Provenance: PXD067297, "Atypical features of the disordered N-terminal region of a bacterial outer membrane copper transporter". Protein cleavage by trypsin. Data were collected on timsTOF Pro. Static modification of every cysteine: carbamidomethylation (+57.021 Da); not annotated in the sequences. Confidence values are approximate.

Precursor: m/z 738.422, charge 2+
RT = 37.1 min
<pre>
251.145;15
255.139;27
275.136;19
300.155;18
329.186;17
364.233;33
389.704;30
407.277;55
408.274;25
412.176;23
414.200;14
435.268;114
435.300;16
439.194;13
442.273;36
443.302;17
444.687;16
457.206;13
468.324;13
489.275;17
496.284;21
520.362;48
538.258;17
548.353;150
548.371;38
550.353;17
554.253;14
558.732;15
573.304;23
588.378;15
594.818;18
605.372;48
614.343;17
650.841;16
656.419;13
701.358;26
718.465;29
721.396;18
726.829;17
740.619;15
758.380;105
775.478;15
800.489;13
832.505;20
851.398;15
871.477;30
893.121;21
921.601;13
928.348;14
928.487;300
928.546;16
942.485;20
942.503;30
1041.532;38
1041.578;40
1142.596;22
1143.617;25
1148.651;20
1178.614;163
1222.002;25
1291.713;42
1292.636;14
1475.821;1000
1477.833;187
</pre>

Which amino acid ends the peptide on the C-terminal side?
Arginine, R.

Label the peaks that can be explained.
y4 442.273, y7 +GSD 701.358, y8 +G 758.380, y9 +I 871.477, y10 +G 928.487, y11 +I 1041.578, y12 +H 1178.614, y13 +L 1291.713, b4 435.268, b5 +I 548.353, b6 +G 605.372, b7 +I 718.465, b8 +G 775.478, b9 +G 832.505, a4 407.277, a5 520.362, internal ILH 364.233

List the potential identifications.
AILHIGIGGSDLGPR
Assignment confidence: 0.99
Other contenders: nothing close

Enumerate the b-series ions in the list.
b4, b5, b6, b7, b8 and b9.

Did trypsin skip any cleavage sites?
None.

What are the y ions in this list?
y4, y7, y8, y9, y10, y11, y12 and y13.